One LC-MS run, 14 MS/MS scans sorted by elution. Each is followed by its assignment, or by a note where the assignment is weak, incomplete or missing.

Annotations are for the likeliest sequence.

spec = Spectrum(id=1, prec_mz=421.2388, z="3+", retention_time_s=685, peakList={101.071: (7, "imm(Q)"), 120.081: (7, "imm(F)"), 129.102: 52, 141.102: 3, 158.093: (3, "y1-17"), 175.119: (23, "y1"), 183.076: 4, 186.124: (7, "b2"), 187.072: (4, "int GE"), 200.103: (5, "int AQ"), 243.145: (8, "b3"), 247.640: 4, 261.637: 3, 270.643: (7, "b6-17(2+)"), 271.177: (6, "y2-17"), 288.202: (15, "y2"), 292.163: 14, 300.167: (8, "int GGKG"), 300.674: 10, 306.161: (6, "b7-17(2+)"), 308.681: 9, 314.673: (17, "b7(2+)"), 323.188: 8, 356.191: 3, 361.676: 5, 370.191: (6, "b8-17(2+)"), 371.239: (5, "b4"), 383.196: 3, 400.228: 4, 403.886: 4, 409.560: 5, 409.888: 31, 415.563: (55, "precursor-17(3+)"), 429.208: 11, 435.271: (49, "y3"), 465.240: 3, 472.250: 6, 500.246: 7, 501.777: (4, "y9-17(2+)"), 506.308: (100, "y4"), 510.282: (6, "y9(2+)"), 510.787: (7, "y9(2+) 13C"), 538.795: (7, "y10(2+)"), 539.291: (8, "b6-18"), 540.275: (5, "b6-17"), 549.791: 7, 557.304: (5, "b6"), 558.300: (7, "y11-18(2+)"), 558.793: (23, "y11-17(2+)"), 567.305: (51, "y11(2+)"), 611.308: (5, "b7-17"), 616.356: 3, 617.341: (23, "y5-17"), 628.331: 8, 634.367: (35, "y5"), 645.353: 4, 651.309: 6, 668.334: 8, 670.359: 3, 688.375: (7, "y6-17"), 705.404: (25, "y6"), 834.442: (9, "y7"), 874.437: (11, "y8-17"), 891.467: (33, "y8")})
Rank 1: KGGKGEAQAFLR
Posterior probability: 99%
Calculated mass: 1260.6939 Da
Precursor mass error: +0.6 ppm
From protein: Redoxin domain protein (Amuc_0260, B2UMF4)
Taxon: Akkermansia muciniphila

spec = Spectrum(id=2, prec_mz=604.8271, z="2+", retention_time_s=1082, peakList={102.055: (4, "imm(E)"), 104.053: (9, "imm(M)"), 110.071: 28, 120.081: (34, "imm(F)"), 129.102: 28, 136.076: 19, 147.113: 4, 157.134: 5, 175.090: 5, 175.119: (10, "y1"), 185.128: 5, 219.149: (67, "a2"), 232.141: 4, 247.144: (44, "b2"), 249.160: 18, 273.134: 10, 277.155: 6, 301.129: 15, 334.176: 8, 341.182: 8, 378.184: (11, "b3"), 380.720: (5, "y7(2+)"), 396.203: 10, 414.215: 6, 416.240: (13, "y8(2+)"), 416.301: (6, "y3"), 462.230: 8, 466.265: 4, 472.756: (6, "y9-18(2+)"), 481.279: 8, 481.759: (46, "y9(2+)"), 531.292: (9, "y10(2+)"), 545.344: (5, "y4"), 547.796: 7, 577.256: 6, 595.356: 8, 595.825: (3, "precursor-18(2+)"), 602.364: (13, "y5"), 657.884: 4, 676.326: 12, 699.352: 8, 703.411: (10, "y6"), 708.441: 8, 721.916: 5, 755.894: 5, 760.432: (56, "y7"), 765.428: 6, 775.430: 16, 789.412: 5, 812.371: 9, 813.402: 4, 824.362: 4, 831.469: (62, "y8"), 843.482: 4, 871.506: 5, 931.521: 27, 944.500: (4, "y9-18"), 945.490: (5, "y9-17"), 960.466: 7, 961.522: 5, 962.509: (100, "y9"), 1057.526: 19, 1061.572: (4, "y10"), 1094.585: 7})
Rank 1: FVMAGTGEKLR
Posterior probability: 99%
Calculated mass: 1207.6383 Da
Precursor mass error: +1.1 ppm
From protein: starch synthase (Amuc_1869, B2UN72)
Taxon: Akkermansia muciniphila
Further peaks fit a co-eluting peptide: HYLPDKPGNIVDTEGR, 3+, precursor 604.31. Ions: y2 = 232.141; b2 = 301.129; b3 = 414.215; y4 = 462.230; y5 = 577.256; y6 = 676.326; y7 = 789.412; y10 = 1057.526

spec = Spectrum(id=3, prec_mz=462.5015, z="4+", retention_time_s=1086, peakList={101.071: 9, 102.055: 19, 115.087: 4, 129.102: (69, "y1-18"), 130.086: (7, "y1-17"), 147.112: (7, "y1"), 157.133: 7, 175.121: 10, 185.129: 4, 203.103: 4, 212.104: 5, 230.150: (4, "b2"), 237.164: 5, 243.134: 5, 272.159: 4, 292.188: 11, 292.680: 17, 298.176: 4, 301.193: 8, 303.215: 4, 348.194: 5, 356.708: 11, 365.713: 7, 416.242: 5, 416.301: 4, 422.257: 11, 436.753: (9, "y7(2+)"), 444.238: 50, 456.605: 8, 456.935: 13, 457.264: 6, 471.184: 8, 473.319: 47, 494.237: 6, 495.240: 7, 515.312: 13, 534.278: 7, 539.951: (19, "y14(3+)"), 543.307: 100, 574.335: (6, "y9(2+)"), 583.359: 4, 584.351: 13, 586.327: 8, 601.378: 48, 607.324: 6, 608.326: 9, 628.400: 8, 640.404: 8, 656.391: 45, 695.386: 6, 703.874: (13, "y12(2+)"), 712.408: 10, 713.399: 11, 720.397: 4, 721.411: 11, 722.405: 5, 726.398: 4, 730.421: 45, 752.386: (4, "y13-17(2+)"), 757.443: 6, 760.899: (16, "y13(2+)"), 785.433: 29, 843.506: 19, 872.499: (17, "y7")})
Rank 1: TKPNSGDFKPDRFPLK
Posterior probability: 90%
Calculated mass: 1845.9737 Da
Precursor mass error: +1.7 ppm
From protein: Verru_Chthon cassette protein A (Amuc_0172, B2ULX2)
Taxon: Akkermansia muciniphila
Further peaks fit a co-eluting peptide: RACIVLEQGLKR, 3+, precursor 462.61. Ions: y2 = 303.215; y3 = 416.301; b4 = 444.238; y4 = 473.319; b5 = 543.307; y5 = 601.378; b6 = 656.391; y6 = 730.421; b7 = 785.433; y7 = 843.506

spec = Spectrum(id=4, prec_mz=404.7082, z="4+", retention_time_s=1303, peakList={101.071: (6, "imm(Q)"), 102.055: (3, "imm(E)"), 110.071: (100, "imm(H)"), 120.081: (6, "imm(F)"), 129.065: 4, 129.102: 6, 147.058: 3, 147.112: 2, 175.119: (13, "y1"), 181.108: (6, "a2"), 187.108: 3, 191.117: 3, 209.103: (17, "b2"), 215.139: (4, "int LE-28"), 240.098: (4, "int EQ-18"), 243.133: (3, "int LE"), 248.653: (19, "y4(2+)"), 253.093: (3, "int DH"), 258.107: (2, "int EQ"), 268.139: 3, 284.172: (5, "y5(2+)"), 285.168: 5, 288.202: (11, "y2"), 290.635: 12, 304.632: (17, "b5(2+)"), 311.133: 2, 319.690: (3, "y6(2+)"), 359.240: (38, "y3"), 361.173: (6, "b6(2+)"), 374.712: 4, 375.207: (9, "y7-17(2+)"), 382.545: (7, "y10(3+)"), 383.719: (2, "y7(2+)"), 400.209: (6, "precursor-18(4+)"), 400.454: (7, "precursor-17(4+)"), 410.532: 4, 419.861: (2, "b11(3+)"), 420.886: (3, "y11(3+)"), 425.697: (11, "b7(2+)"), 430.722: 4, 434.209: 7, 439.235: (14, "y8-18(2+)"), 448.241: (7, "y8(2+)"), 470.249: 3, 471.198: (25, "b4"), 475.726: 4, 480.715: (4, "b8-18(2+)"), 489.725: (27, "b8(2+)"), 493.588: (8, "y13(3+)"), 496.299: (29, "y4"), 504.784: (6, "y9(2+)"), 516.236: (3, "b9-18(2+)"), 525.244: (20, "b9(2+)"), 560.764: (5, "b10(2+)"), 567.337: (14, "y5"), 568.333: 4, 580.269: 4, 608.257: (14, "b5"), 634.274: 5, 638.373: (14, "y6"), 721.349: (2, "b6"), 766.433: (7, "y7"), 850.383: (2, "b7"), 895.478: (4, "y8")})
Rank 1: HAFDHLEQAAHALR
Posterior probability: 99%
Calculated mass: 1614.8015 Da
Precursor mass error: +1.3 ppm
From protein: 4-hydroxythreonine-4-phosphate dehydrogenase (Amuc_1477, B2UL26)
Taxon: Akkermansia muciniphila

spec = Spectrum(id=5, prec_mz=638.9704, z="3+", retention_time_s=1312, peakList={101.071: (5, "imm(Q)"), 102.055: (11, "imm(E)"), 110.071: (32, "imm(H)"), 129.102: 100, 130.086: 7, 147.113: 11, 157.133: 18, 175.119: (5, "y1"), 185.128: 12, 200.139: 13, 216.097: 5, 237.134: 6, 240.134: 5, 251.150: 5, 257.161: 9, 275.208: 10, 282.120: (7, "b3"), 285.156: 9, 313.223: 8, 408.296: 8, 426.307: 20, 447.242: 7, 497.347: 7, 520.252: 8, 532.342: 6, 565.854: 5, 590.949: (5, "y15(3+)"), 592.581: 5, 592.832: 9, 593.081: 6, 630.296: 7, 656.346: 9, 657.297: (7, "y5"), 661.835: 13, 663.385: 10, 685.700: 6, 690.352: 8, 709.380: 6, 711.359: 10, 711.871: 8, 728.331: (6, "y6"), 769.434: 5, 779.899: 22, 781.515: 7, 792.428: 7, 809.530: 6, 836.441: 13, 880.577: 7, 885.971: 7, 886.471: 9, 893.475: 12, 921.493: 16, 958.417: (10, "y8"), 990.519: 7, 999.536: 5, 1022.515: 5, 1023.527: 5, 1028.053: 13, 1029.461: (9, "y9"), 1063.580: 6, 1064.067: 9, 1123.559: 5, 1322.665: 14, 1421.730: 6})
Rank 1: GSHYLSQLATEAHEESR
Posterior probability: 90%
Calculated mass: 1913.8868 Da
Precursor mass error: +1.4 ppm
From protein: Cysteine desulfurase (Amuc_0193, B2UM88)
Taxon: Akkermansia muciniphila
Further peaks fit a co-eluting peptide: LAKLAGGVAVIHVGAATETEMKEKK, 4+, precursor 638.61. Ions: y1 = 147.113; b2 = 185.128; y2 = 275.208; b3 = 313.223; b4 = 426.307; b5 = 497.347; y4 = 532.342; y5 = 663.385; y6 = 792.428; y7 = 893.475; y8 = 1022.515; y9 = 1123.559; y12 = 1322.665; y13 = 1421.730

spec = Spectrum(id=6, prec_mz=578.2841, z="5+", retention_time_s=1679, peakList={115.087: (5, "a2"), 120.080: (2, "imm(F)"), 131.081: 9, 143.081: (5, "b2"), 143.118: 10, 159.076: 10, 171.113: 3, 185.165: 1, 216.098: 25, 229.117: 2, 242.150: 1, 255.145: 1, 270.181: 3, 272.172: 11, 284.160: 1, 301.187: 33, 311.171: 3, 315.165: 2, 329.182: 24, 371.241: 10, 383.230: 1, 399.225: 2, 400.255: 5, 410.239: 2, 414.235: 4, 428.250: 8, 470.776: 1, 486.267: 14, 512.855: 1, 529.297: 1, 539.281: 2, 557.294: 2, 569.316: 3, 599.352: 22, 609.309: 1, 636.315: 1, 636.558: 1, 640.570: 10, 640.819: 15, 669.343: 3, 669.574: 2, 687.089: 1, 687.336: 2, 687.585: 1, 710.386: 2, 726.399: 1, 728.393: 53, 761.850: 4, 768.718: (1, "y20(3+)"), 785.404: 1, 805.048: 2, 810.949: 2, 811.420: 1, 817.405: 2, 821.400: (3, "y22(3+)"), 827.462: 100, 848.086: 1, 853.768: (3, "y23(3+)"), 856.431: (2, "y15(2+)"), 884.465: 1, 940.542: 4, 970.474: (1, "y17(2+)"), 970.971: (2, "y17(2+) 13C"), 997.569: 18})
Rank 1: AAADPASHQVDIALTRNDGTCFRWSGK
Posterior probability: 60%
Further peaks fit a co-eluting peptide: SAGIVELDVPR, 2+, precursor 578.32. Ions: b2 = 159.076; b3 = 216.098; y2 = 272.172; b4 = 329.182; y3 = 371.241; b5 = 428.250; y4 = 486.267; b6 = 557.294; y5 = 599.352; y6 = 728.393; b8 = 785.404; y7 = 827.462; y8 = 940.542; y9 = 997.569

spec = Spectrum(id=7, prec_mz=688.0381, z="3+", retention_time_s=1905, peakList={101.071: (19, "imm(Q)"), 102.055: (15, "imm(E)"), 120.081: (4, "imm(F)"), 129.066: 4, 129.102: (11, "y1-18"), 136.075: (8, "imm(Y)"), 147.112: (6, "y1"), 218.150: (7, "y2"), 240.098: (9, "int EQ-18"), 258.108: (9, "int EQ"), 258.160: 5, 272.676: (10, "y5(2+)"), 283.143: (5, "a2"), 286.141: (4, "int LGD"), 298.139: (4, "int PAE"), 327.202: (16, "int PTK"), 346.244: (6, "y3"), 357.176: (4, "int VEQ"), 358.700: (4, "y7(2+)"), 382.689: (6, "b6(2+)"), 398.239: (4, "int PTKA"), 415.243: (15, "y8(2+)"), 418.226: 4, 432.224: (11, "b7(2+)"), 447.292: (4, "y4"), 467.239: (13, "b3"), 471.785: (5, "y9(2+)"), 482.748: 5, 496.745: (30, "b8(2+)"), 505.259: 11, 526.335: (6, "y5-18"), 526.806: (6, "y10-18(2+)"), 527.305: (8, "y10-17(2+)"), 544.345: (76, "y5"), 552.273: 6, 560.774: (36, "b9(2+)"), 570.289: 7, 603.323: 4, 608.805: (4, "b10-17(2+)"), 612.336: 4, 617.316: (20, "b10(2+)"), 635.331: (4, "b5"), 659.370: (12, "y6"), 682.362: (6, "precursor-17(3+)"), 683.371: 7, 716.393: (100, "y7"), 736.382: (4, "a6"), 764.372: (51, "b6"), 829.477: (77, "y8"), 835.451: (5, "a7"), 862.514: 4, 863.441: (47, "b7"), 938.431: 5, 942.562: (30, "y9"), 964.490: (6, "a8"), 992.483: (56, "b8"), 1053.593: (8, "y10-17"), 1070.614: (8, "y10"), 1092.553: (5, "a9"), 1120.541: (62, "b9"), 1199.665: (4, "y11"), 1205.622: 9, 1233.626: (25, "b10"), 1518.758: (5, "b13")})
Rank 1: YFRPAEVEQLLGDPTKAK
Posterior probability: 99%
Calculated mass: 2061.0895 Da
Precursor mass error: +1.4 ppm
From protein: GDP-mannose 4,6-dehydratase (gmd, B2URI9)
Taxon: Akkermansia muciniphila

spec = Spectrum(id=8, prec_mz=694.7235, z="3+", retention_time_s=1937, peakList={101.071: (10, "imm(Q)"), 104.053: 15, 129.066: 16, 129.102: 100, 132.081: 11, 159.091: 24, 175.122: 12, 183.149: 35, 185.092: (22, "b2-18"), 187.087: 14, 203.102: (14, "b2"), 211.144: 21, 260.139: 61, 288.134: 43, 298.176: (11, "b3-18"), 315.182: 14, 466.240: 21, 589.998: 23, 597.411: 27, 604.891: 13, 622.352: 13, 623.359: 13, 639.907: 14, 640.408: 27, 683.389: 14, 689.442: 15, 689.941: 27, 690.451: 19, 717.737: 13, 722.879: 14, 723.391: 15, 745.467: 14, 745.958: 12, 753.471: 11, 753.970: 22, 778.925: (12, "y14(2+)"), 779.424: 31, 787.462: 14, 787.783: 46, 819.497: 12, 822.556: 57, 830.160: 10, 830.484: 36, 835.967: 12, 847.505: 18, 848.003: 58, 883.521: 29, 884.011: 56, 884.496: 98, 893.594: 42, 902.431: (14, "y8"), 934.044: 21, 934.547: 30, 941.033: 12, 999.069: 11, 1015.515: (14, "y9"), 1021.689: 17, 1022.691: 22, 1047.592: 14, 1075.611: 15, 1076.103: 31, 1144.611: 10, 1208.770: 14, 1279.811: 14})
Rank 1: TTLPILSNVKIEAENGQVR
Posterior probability: 90%
Calculated mass: 2081.1481 Da
Precursor mass error: +0.3 ppm
From protein: Beta sliding clamp (Amuc_0816, B2UQB4)
Taxon: Akkermansia muciniphila
Further peaks fit a co-eluting peptide: TWKPLGPETAGMQVAWKAPKPVLLR, 4+, precursor 694.39. Ions: b2 = 288.134; y5 = 597.411; b6 = 683.389; y7 = 822.556; y8 = 893.594; y9 = 1021.689

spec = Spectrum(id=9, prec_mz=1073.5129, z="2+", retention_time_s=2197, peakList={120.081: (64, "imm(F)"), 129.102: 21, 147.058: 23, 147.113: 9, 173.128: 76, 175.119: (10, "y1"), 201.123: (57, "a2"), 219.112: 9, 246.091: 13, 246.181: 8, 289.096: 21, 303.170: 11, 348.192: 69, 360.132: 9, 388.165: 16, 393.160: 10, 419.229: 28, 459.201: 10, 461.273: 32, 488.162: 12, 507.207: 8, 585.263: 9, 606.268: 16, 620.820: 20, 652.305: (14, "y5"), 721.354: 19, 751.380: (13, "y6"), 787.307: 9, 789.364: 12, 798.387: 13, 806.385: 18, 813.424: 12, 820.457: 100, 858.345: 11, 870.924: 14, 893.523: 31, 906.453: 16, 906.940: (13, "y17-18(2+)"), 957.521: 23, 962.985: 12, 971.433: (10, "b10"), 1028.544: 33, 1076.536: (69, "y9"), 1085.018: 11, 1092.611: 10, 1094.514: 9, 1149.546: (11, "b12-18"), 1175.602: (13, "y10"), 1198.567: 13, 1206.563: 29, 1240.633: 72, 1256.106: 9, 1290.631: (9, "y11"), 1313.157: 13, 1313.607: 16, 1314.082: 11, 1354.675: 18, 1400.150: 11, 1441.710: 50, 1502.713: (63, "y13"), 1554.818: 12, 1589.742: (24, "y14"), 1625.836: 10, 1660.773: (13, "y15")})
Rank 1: VESGLASPDDVPEVVESNFR
Posterior probability: 90%
Calculated mass: 2145.0226 Da
Precursor mass error: -5.3 ppm
From protein: Metal dependent phosphohydrolase (Amuc_0264, B2UMF8)
Taxon: Akkermansia muciniphila

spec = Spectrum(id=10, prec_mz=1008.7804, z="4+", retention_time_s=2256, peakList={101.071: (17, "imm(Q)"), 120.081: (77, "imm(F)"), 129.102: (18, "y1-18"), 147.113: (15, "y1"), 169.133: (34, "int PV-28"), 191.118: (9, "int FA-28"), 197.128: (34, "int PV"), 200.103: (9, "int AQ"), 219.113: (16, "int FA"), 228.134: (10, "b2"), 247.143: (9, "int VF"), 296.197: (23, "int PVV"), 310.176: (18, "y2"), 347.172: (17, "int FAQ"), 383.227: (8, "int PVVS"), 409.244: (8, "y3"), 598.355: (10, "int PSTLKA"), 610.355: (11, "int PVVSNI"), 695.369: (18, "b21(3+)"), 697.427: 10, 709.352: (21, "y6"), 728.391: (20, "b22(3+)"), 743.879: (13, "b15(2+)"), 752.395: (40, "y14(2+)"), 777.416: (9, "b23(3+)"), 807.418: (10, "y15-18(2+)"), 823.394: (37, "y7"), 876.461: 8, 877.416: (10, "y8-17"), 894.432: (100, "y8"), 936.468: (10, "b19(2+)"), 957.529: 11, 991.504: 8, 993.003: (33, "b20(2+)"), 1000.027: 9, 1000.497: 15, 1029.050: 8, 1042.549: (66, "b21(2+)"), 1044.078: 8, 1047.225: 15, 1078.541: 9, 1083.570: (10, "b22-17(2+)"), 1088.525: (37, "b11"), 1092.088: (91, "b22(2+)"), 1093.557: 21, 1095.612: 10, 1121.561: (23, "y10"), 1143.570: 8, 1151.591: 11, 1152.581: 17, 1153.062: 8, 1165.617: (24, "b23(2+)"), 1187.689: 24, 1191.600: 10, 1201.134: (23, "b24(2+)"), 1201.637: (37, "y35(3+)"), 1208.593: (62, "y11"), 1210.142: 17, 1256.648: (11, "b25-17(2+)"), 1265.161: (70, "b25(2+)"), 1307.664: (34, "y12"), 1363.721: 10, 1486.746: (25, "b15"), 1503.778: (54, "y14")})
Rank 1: LNSDGSTVKGEPSTLKAGEIVVFAQPVVSNIANGNEVYK
Posterior probability: 99%
Calculated mass: 4031.0851 Da
Precursor mass error: +1.8 ppm
From protein: Verru_Chthon cassette protein A (Amuc_0172, B2ULX2)
Taxon: Akkermansia muciniphila

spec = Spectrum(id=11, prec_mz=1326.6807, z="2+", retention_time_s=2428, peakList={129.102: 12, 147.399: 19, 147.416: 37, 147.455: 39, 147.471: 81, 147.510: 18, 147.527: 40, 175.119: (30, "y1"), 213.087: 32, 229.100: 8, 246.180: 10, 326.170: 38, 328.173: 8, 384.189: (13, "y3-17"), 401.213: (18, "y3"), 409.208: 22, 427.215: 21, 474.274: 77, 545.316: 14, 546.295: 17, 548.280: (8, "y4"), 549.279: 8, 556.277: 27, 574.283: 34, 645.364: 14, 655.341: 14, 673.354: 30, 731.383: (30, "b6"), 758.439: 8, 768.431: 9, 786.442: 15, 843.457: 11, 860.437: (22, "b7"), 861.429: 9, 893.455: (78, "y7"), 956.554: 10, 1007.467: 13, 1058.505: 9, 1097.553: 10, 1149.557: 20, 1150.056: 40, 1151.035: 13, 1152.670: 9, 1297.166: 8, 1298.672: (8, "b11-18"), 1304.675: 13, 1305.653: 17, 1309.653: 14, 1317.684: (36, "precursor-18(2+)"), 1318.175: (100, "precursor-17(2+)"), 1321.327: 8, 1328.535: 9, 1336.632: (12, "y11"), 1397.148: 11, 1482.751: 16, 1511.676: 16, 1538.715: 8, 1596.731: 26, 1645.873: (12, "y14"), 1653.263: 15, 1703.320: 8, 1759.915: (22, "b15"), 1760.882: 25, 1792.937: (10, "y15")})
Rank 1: MSLKRDEFPLVIQSDMTLFPER
Posterior probability: 90%
Calculated mass: 2651.3451 Da
Precursor mass error: +0.6 ppm
From protein: PDZ/DHR/GLGF domain protein (Amuc_0175, B2ULX5)
Taxon: Akkermansia muciniphila

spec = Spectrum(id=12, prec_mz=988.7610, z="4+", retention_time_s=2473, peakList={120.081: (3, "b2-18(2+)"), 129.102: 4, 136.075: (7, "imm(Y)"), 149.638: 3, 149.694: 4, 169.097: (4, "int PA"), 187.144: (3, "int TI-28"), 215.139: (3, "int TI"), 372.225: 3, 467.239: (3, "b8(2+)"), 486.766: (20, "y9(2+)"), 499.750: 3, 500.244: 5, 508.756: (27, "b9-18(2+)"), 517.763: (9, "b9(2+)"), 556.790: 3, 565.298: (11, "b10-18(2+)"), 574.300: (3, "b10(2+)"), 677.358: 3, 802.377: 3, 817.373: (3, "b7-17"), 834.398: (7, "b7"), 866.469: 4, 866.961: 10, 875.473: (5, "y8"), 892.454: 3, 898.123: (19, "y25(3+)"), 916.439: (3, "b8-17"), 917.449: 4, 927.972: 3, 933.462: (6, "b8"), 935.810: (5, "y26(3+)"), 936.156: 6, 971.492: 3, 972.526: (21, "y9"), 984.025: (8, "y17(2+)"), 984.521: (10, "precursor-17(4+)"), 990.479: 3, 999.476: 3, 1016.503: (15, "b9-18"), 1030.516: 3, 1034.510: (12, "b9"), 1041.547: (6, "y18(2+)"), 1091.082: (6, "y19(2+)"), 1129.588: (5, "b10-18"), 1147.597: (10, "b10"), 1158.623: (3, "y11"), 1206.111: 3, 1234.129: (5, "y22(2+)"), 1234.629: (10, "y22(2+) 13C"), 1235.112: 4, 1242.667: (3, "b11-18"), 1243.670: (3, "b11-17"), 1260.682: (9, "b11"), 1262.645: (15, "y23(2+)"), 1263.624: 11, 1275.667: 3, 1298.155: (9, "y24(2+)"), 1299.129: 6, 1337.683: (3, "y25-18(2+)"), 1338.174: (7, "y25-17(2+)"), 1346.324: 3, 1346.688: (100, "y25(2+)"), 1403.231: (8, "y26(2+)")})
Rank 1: QKVEDYAVTILPAGGNDVDLYQRTFSVPPGFQSALR
Posterior probability: 90%
Calculated mass: 3951.0167 Da
Precursor mass error: -0.4 ppm
From protein: Type II and III secretion system protein (Amuc_1098, B2UR39)
Taxon: Akkermansia muciniphila

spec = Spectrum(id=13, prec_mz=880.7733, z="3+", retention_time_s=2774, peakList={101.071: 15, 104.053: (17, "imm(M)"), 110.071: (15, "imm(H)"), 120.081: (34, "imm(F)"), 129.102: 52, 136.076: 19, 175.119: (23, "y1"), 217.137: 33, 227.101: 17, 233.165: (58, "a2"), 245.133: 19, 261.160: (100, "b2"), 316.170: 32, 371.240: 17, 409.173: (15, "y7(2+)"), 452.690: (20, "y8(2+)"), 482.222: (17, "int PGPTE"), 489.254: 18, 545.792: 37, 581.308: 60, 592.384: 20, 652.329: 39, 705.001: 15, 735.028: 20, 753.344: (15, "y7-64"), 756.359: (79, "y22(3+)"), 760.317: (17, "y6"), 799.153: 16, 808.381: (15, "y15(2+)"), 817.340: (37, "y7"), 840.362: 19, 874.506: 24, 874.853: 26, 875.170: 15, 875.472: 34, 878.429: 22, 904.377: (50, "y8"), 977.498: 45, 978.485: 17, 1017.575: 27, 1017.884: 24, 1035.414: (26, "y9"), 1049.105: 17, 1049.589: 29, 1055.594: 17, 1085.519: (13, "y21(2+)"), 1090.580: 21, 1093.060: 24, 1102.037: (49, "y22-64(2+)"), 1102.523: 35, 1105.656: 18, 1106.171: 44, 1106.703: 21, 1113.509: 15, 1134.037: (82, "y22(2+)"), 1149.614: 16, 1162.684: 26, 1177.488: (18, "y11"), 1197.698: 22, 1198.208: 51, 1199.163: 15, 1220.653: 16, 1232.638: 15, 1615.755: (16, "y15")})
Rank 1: LFIPGPTEVAPEVLAAMSGPM[+15.9949]M[+15.9949]GHR
Posterior probability: 90%
Calculated mass: 2639.2910 Da
Precursor mass error: +2.7 ppm
From protein: Alanine--glyoxylate transaminase (Amuc_0703, B2UQ05)
Taxon: Akkermansia muciniphila

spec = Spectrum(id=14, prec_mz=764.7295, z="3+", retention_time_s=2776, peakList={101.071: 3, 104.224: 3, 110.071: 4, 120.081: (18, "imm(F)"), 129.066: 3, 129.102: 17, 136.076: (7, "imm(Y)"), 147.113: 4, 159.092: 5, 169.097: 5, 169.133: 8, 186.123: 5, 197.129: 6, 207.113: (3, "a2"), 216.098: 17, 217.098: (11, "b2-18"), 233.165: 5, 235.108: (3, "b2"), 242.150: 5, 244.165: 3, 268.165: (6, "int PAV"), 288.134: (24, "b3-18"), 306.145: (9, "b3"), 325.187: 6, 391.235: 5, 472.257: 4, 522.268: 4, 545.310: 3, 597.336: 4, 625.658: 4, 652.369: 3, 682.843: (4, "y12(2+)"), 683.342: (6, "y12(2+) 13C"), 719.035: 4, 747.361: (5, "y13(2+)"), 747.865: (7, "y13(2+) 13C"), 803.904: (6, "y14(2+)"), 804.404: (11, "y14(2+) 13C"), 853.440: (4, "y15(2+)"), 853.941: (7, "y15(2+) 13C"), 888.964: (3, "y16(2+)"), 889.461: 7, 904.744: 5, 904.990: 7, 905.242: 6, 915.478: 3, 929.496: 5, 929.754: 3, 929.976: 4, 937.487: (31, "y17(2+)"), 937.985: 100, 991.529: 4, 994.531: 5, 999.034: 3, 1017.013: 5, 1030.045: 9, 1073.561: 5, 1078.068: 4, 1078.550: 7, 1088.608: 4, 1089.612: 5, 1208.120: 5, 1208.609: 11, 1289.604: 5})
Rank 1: FSALPAVIEAMYAPELRGNSR
Posterior probability: 90%
Calculated mass: 2291.1732 Da
Precursor mass error: -2.9 ppm
From protein: Alpha-2-macroglobulin domain protein (Amuc_1565, B2ULJ9)
Taxon: Akkermansia muciniphila

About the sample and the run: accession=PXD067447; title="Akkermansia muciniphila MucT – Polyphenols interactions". The sample under study is from Akkermansia muciniphila ATCC BAA-835. The study examines how the gut bacterium Akkermansia muciniphila MucT adapts at the proteome level to dietary proanthocyanidins, with attention to iron acquisition and xenosiderophore uptake. Cultures were grown in basal medium with cranberry PACs, grape skin PACs, urolithin A or a vehicle control, in triplicate, and harvested after 12 and 21 hours. Experimental condition: strain: MucT (ATCC BAA-835); material: cells; medium: basal medium; treatment: vehicle control; time: 21 h. The digesting enzyme was trypsin. The fragmentation method was HCD, and the measurements were made on Orbitrap Exploris 480.